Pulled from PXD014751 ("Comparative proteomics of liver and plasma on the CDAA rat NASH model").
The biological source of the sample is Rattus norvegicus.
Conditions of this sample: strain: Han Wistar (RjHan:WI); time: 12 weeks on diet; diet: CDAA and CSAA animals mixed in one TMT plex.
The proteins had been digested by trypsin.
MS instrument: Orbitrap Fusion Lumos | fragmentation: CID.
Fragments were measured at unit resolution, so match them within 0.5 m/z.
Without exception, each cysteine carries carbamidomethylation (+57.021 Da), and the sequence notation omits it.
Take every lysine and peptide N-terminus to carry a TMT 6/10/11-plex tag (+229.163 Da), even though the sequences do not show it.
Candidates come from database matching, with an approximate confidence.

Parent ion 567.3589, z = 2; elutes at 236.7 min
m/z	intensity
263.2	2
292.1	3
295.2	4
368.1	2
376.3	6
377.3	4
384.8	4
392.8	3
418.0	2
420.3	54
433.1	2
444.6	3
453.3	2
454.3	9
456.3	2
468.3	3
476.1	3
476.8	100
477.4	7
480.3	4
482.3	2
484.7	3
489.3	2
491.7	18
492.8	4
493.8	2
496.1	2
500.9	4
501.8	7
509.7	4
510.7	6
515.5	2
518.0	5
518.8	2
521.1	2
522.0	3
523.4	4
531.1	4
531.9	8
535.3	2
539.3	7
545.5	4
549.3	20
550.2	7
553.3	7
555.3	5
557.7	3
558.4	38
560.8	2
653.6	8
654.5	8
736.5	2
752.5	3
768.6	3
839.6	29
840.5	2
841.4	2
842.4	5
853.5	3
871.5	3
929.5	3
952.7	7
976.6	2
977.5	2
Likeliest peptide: LVLVNAIY (0.90); or LVLVNALY (0.05)
I/L variants: identical fragment masses.
Modified residues: only the fixed ones
Cleavages seen: 5 of 7
Fragment annotation for the leading candidate:
parent-H2O++	558.4
b6	839.6
b7	952.7
b3	555.3
y2	295.2
y4	480.3
b5	768.6
b6 iso1	840.5